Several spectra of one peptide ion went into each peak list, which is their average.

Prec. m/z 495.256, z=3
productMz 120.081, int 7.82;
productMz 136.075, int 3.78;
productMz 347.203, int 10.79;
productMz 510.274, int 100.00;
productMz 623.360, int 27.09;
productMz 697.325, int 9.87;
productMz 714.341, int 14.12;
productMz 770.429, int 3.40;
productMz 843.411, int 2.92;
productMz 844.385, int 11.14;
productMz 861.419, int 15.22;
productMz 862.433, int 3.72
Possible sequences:
1. VNSLEGNFIYATR (fairly confident)
Monoisotopic mass: 1482.7467 Da
Peak assignments: Imm-F at 120.081; Imm-Y at 136.075; y3 at 347.203; y4 at 510.274; y5 at 623.360; b7-NH3 at 697.325; b7 at 714.341; y6 at 770.429; b8-H2O at 843.411; b8-NH3 at 844.385; b8 at 861.419; b8 iso1 at 862.433

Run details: Species: Zea mays. Frag. method: CID.